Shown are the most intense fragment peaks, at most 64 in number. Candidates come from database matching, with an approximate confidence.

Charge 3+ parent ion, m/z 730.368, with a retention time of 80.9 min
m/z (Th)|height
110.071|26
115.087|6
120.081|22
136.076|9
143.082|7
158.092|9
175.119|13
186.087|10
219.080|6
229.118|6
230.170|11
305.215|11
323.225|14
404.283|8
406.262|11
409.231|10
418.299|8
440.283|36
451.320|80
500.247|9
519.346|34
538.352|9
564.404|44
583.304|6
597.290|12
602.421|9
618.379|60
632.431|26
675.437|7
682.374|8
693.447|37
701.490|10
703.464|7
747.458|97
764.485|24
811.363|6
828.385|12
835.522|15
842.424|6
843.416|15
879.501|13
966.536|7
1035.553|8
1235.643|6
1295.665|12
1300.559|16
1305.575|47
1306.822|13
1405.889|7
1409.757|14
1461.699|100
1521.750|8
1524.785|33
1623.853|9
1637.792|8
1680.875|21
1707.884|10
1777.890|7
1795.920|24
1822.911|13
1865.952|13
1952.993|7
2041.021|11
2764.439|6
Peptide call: NATNVEQAFMTM[+15.9949]AAEIK[+304.2071] (prob. 0.55); else NATNVEQAFM[+15.9949]TMAAEIK[+304.2071] (prob. 0.45)
The peaks do not settle the modification site.
Fragment matches for the leading candidate:
  120.081 imm. F
  158.092 a2
  186.087 b2
  305.215 whole tag
  451.320 y1
  500.247 b5
  564.404 y2
  675.437 y3-H2O
  693.447 y3
  747.458 y4-NH3
  764.485 y4
  811.363 b8-NH3
  828.385 b8
  835.522 y5

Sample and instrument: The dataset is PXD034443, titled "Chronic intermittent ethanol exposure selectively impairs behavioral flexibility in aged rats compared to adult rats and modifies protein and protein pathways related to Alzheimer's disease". Source species: Rattus norvegicus. Sample conditions: material: hippocampus; time: young adult (8 weeks old at start); tmt mix: ethanol gavage and water gavage rats; fraction: 16. Proteins were digested with trypsin. Instrument = Q Exactive HF.